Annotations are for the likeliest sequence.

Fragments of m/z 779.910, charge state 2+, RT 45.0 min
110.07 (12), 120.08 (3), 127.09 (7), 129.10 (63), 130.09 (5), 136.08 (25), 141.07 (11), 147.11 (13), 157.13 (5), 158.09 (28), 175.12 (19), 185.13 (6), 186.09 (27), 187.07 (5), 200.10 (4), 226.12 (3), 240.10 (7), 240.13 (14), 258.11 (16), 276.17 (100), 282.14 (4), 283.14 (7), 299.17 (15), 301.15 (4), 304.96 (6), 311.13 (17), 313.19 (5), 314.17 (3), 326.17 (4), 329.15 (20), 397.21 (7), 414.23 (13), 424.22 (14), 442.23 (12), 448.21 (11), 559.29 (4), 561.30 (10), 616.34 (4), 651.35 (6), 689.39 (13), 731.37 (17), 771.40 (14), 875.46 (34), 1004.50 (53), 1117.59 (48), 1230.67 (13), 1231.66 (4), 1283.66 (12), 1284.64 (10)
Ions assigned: y1 (175.12) | y2 (276.17) | y4 (448.21) | y5 (561.30) | y6 (689.39) | y8 (875.46) | y9 (1004.50) | y10 (1117.59) | y10^2+ (559.29) | y11 (1230.67) | y12^2+ (651.35) | b2 (187.07) | b3 (258.11) | b4 (329.15) | b5 (442.23) | b13 (1283.66) | y1-17 (158.09) | b3-18 (240.10) | b4-18 (311.13) | b5-18 (424.22) | a4 (301.15) | a5 (414.23) | prec-17^2+ (771.40) | int(AL-28) (157.13) | int(AL) (185.13) | int(GAA) (200.10) | int(GAAL) (313.19)
Call: EGAALLEGEKLGDTR
Match confidence: 99%
Mods: none
Elemental formula: C65H111N19O25
Monoisotopic mass: 1557.7999 Da
Backbone bonds with an ion: 11 of 14
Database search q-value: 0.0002
Organism: Dreissena polymorpha
Measured neutral mass: 1557.805 Da
Order not fixed by the main ion series: E1-G2, G8-E9, G12-D13

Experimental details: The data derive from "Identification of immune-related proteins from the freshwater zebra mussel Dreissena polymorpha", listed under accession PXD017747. The material is from Dreissena polymorpha. Cleaved with trypsin. Analysis was carried out on Q Exactive HF.